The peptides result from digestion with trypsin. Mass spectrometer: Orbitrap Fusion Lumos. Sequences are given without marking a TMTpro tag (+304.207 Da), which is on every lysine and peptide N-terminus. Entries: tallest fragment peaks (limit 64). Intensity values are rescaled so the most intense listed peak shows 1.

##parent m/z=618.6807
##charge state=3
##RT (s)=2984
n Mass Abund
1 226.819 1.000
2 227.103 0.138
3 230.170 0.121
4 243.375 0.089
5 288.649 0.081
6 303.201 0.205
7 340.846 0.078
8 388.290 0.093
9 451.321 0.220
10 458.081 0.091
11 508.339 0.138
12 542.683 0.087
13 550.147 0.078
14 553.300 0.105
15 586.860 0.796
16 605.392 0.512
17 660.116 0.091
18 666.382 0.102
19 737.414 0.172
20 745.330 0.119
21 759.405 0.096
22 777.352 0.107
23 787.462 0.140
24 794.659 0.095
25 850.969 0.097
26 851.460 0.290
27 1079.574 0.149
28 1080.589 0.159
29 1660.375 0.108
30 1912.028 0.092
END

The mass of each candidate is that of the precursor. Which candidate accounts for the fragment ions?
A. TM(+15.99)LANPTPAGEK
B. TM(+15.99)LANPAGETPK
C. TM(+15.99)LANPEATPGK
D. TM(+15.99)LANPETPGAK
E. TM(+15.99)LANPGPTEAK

Option: C; peptide: TM(+15.99)LANPEATPGK. b and y ions matched: 5 for A, 5 for B, 8 for C, 5 for D and 5 for E.

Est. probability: 99%
Assignments:
ion	m/z
y3++	303.20
y1	451.32
y2	508.34
b2	553.30
y3	605.39
b3	666.38
b4	737.41
b5-CH4SO	787.46
b5	851.46